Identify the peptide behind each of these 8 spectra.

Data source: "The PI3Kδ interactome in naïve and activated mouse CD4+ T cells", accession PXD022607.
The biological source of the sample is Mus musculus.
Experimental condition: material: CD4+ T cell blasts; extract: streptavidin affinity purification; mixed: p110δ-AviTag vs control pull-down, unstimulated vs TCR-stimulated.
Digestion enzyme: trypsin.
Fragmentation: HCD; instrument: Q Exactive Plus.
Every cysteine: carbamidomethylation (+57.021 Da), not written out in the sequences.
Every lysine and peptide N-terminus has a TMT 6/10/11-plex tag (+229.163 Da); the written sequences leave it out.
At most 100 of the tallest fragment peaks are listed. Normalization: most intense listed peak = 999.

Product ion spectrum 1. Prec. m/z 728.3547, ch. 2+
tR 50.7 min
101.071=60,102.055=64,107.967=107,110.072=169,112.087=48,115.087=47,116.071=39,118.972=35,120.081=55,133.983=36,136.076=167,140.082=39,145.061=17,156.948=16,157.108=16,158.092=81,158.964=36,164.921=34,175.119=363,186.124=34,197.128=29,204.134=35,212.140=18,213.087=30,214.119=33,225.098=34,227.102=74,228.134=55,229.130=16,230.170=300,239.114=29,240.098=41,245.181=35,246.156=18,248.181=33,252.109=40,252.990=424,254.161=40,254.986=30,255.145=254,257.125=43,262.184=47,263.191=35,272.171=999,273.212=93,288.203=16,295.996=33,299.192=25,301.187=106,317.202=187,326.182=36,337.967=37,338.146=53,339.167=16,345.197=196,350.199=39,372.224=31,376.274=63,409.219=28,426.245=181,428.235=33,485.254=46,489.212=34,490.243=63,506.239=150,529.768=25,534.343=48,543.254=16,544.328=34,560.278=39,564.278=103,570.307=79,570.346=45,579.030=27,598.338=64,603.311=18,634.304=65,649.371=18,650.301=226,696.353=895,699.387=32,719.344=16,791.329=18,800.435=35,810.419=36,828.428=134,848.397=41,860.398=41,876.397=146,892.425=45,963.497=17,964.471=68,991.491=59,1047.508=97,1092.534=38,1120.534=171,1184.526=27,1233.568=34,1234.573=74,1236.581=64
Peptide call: DM[+15.9949]GITEYEPR
Confidence in the match: highly likely, 90%
Elemental formula: C59[13C]4H99N14[15N]O22S
Calculated monoisotopic mass: 1454.6914 Da
Error: +2.3 ppm
Marked peaks: 272.171 is y2 | 696.353 is precursor-CH4SO²⁺ | 175.119 is y1 | 230.170 is cleaved tag | 255.145 is y2-NH3 | 345.197 is b1 | 317.202 is a1 | 1120.534 is b8-CH4SO | 136.076 is immonium Y | 828.428 is b6-CH4SO | 564.278 is y4 | 1047.508 is y9-CH4SO | 158.092 is y1-NH3 | 964.471 is y8 | 102.055 is immonium E | 598.338 is b4-CH4SO | 991.491 is b7-CH4SO | 112.087 is immonium R-NH3 | 485.254 is b3-CH4SO | 892.425 is b6 | 254.161 is y2-H2O | 428.235 is b2-CH4SO | 699.387 is b5-CH4SO | 1184.526 is b8 | 157.108 is y1-H2O | 719.344 is precursor-H2O²⁺

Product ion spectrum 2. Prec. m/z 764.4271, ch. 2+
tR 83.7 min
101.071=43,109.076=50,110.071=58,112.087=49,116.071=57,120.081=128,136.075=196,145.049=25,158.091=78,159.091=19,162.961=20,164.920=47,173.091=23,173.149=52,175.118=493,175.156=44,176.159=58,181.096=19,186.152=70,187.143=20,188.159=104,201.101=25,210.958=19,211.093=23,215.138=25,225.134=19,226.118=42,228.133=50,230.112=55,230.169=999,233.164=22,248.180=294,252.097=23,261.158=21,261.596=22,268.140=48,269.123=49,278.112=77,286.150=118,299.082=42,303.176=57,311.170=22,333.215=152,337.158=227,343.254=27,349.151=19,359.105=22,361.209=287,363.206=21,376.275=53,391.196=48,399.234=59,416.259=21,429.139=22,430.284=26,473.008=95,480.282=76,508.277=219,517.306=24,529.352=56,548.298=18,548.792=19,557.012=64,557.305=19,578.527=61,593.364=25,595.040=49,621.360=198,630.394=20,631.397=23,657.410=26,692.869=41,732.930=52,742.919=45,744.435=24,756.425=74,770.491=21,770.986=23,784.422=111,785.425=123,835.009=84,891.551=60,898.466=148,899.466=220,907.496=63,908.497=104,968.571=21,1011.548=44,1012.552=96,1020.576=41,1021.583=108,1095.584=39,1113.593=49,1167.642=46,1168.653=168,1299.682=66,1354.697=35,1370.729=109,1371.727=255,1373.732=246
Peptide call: MFLYNLTLQR
Confidence in the match: almost certain, 99%
Elemental formula: C68[13C]4H115N16[15N]O17S
Calculated monoisotopic mass: 1526.8482 Da
Error: -5.6 ppm
Protein match: Splicing factor 3B subunit 3 (Sf3b3, Q921M3)
Protein positions: 1-10
Marked peaks: 230.169 is cleaved tag | 175.118 is y1 | 361.209 is b1 | 508.277 is b2 | 621.360 is b3 | 136.075 is immonium Y | 333.215 is a1 | 898.466 is b5 | 120.081 is immonium F | 286.150 is y2-NH3 | 784.422 is b4 | 158.091 is y1-NH3 | 480.282 is a2 | 756.425 is a4 | 907.496 is y7 | 399.234 is y3-NH3 | 303.176 is y2 | 112.087 is immonium R-NH3 | 391.196 is int LYN | 1167.642 is y9 | 1011.548 is b6 | 101.071 is immonium Q | 1020.576 is y8 | 593.364 is a3 | 517.306 is y4 | 744.435 is y6 | 416.259 is y3 | 630.394 is y5

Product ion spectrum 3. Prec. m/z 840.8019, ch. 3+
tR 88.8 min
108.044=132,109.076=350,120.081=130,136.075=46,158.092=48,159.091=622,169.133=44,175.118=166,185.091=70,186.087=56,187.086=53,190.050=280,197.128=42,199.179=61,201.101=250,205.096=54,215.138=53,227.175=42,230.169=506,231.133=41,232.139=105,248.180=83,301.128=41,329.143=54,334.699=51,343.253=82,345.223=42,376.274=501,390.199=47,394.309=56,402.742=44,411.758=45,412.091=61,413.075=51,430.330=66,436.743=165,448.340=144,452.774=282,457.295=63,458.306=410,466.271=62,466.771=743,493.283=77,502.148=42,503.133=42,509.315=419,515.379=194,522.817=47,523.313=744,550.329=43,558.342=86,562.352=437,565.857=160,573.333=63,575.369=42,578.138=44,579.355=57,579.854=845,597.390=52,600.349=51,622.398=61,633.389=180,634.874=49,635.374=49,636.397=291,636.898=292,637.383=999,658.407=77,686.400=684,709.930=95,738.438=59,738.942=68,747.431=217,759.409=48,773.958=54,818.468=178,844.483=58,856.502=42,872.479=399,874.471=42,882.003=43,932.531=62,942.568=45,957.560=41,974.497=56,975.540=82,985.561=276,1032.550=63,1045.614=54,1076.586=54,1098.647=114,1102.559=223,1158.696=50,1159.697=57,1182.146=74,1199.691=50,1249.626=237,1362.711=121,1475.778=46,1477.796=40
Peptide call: CKGQLLIFGATNWDLIGR
Confidence in the match: highly likely, 90%
Elemental formula: C109[13C]8H188N28[15N]2O29S
Calculated monoisotopic mass: 2519.4088 Da
Error: -9.9 ppm
Protein match: Protein RCC2 (Rcc2, Q8BK67)
Protein positions: 100-117
Marked peaks: 579.854 is b6²⁺ | 523.313 is b5²⁺ | 466.771 is b4²⁺ | 159.091 is immonium W | 230.169 is cleaved tag | 458.306 is y4 | 636.898 is b7²⁺ M+1 | 636.397 is b7²⁺ | 1249.626 is y11 | 1102.559 is y10 | 175.118 is y1 | 120.081 is immonium F | 1362.711 is y12 | 232.139 is y2 | 709.930 is b8²⁺ | 738.942 is b9²⁺ M+1 | 573.333 is y5 | 932.531 is b4 | 738.438 is b9²⁺ | 1159.697 is b6 M+1 | 974.497 is y8 | 1045.614 is b5 | 773.958 is b10²⁺ | 1158.696 is b6 | 759.409 is y6 | 158.092 is y1-NH3 | 390.199 is b1 | 402.742 is b3²⁺ | 345.223 is y3

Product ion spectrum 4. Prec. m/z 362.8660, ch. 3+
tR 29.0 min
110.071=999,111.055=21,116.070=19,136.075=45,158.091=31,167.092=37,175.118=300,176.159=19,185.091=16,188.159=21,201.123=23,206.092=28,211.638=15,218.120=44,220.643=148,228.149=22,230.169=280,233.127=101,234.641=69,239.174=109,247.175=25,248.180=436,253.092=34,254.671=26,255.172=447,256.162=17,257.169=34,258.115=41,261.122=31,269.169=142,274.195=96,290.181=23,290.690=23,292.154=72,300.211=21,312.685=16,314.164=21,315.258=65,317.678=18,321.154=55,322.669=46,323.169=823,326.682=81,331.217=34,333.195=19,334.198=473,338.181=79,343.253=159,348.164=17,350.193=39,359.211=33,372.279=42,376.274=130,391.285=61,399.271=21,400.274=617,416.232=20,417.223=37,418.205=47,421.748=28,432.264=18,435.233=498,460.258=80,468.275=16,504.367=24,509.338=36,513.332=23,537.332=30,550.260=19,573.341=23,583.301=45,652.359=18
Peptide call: LGHDPYR
Confidence in the match: almost certain, 99%
Elemental formula: C46[13C]4H76N13[15N]O13
Calculated monoisotopic mass: 1085.5821 Da
Error: -5.4 ppm
Protein match: Protein SON (Son, Q9QX47)
Marked peaks: 110.071 is immonium H | 400.274 is b2 | 435.233 is y3 | 175.118 is y1 | 230.169 is cleaved tag | 343.253 is b1 | 269.169 is b3²⁺ | 233.127 is int PY-CO | 326.682 is b4²⁺ | 338.181 is y2 | 315.258 is a1 | 321.154 is y2-NH3 | 418.205 is y3-NH3 | 136.075 is immonium Y | 218.120 is y3²⁺ | 372.279 is a2 | 417.223 is y3-H2O | 509.338 is a3 | 253.092 is int HD | 261.122 is int PY | 158.091 is y1-NH3 | 537.332 is b3 | 550.260 is y4 | 317.678 is b4-H2O²⁺ | 652.359 is b4

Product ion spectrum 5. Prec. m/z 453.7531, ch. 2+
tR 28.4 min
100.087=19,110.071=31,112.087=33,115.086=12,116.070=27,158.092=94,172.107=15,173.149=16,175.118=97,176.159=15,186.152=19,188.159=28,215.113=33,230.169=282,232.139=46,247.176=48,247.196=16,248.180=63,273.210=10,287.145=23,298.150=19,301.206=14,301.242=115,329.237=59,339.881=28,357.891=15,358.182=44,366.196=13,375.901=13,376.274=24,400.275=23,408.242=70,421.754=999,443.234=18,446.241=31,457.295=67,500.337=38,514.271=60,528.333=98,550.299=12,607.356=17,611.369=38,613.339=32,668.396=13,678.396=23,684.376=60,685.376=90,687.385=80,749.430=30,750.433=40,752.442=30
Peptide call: VAGAM[+15.9949]GR
Confidence in the match: almost certain, 99%
Elemental formula: C34[13C]4H68N11[15N]O11S
Calculated monoisotopic mass: 905.4956 Da
Error: -4.3 ppm
Protein match: SUN domain-containing protein 1 (Sun1, Q9D666)
Protein positions: 332-338
Marked peaks: 421.754 is precursor-CH4SO²⁺ | 230.169 is cleaved tag | 301.242 is a1 | 528.333 is b4 | 175.118 is y1 | 158.092 is y1-NH3 | 457.295 is b3 | 514.271 is y6-CH4SO | 329.237 is b1 | 232.139 is y2 | 500.337 is a4 | 611.369 is b5-CH4SO | 112.087 is immonium R-NH3 | 215.113 is y2-NH3 | 400.275 is b2 | 443.234 is y5-CH4SO

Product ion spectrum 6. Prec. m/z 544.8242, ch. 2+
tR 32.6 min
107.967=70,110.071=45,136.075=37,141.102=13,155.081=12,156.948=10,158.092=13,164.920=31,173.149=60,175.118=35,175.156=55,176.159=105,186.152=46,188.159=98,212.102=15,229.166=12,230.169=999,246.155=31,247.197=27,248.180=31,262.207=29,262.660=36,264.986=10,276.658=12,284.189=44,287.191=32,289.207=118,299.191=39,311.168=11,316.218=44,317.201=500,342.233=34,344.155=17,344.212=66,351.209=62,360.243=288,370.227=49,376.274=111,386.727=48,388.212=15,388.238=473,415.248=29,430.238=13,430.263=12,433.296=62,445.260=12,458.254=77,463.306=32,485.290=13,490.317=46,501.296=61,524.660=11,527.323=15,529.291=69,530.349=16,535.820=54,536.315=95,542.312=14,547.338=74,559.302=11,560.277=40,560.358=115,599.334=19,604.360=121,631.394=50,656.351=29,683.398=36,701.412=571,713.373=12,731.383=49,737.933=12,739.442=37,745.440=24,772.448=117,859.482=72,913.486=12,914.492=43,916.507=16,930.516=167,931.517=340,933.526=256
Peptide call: SAPGGGGK
Confidence in the match: almost certain, 99%
Elemental formula: C41[13C]8H83N11[15N]2O14
Calculated monoisotopic mass: 1087.6392 Da
Error: -4.9 ppm
Protein match: LIM and SH3 domain protein 1 (Lasp1, Q61792)
Protein positions: 200-207
Marked peaks: 230.169 is cleaved tag | 701.412 is y6 | 317.201 is b1 | 388.238 is b2 | 360.243 is a2 | 604.360 is y5 | 289.207 is a1 | 772.448 is y7 | 376.274 is y1 | 536.315 is precursor-NH3²⁺ | 547.338 is y4 | 351.209 is y6²⁺ | 433.296 is y2 | 535.820 is precursor-H2O²⁺ | 370.227 is b2-H2O | 386.727 is y7²⁺ | 490.317 is y3 | 656.351 is b6 | 599.334 is b5 | 212.102 is int PGG | 542.312 is b4 | 485.290 is b3 | 713.373 is b7 | 155.081 is int PG

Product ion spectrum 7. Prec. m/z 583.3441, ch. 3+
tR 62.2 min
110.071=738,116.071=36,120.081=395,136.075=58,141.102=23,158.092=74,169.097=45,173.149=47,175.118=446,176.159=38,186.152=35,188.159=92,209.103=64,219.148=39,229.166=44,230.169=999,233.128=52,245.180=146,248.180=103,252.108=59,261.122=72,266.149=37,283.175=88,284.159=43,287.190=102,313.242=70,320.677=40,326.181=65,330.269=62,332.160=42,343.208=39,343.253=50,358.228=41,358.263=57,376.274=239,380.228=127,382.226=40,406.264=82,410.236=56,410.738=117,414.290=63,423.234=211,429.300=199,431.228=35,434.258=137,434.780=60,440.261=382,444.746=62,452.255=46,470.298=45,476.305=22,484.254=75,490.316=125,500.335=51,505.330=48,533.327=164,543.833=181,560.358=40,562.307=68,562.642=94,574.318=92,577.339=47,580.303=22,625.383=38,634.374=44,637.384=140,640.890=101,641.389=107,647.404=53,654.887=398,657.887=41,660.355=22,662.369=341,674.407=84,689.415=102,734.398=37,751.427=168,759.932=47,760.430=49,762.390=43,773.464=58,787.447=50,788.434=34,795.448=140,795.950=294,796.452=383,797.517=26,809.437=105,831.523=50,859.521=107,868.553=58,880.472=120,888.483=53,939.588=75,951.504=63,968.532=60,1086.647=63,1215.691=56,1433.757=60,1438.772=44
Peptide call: GFVEFAAKPPAR
Confidence in the match: almost certain, 99%
Elemental formula: C77[13C]8H132N18[15N]2O19
Calculated monoisotopic mass: 1747.0187 Da
Error: -4.7 ppm
Protein match: Paraspeckle component 1 (Pspc1, Q8R326)
Protein positions: 198-209
Marked peaks: 230.169 is cleaved tag | 175.118 is y1 | 654.887 is b8²⁺ | 120.081 is immonium F | 440.261 is y4 | 662.369 is b4 | 423.234 is y4-NH3 | 543.833 is y8²⁺ | 533.327 is b3 | 434.258 is b2 | 880.472 is b6 | 809.437 is b5 | 287.190 is b1 | 406.264 is a2 | 939.588 is y7 | 158.092 is y1-NH3 | 326.181 is y3-NH3 | 951.504 is b7 | 1086.647 is y8 | 434.780 is y6²⁺ | 868.553 is y6 | 1215.691 is y9 | 647.404 is int FAAK | 500.335 is int AAK | 505.330 is a3 | 577.339 is precursor-H2O³⁺ | 470.298 is y7²⁺ | 634.374 is a4 | 657.887 is y10²⁺ | 343.208 is y3 | 266.149 is int PPA | 797.517 is y5

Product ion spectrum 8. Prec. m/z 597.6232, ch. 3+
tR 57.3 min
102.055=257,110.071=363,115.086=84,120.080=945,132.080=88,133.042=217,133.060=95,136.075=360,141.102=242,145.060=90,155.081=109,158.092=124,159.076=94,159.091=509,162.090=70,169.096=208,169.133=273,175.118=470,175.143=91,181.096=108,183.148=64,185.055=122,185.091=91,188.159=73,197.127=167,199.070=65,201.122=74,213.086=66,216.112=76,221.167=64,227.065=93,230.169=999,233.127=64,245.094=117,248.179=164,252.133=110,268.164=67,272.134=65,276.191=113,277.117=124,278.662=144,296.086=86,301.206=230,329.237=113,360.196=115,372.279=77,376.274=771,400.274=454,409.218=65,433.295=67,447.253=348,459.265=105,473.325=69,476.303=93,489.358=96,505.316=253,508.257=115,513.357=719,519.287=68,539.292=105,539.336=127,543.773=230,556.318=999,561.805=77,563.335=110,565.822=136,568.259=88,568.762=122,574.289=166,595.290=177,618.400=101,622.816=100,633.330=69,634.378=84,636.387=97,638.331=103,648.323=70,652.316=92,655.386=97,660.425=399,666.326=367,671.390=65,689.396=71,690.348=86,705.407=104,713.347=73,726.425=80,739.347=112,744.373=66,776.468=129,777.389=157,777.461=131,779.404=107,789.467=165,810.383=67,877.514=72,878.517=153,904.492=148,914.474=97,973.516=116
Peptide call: VFTSDSDASGWAYR
Confidence in the match: almost certain, 99%
Elemental formula: C77[13C]4H116N19[15N]O26
Calculated monoisotopic mass: 1789.8474 Da
Error: +0.2 ppm
Protein match: Zinc finger CCCH type containing 7B (Zc3h7b, F8VPP8)
Protein positions: 871-884
Marked peaks: 230.169 is cleaved tag | 120.080 is immonium F | 159.091 is immonium W | 175.118 is y1 | 136.075 is immonium Y | 595.290 is y4 | 158.092 is y1-NH3 | 329.237 is b1 | 739.347 is y6 | 779.404 is b5 | 476.303 is b2 | 652.316 is y5 | 810.383 is y7 | 409.218 is y3